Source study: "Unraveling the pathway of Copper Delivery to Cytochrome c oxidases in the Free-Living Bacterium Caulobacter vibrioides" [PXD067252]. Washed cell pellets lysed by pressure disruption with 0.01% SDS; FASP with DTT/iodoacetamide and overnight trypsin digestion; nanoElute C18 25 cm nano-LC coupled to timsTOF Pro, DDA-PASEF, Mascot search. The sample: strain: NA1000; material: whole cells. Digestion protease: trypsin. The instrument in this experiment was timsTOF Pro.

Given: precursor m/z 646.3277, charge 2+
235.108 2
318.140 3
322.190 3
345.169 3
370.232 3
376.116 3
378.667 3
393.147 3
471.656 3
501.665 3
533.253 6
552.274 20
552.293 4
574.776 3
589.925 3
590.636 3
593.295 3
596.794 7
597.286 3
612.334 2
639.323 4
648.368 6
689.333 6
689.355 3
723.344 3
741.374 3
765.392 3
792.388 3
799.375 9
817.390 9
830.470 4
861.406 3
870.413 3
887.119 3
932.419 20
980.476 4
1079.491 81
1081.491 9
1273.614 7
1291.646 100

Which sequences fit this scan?
VLFDQHEFTR - 99%

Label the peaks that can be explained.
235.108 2 n/a
318.140 3 n/a
322.190 3 n/a
345.169 3 y5++
370.232 3 n/a
376.116 3 n/a
378.667 3 n/a
393.147 3 n/a
471.656 3 n/a
501.665 3 n/a
533.253 6 n/a
552.274 20 y4
552.293 4 n/a
574.776 3 n/a
589.925 3 n/a
590.636 3 n/a
593.295 3 n/a
596.794 7 y9++
597.286 3 n/a
612.334 2 n/a
639.323 4 n/a
648.368 6 n/a
689.333 6 y5
689.355 3 n/a
723.344 3 b6-NH3
741.374 3 n/a
765.392 3 n/a
792.388 3 n/a
799.375 9 y6-H2O
817.390 9 y6
830.470 4 n/a
861.406 3 n/a
870.413 3 n/a
887.119 3 n/a
932.419 20 y7
980.476 4 n/a
1079.491 81 y8
1081.491 9 n/a
1273.614 7 n/a
1291.646 100 n/a

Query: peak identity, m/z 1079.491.
For m/z 1079.491, the assignment is y8: the last 8 residues (FDQHEFTR), charge 1+.

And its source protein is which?
Cyclohexanone monooxygenase (CCNA_01410, A0A0H3C9A6), residues 255 to 264.

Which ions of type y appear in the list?
y4, y5, y6, y7, y8 and y9.

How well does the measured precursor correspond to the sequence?
Calculation gives m/z 646.3251, hence an error of +4.0 ppm.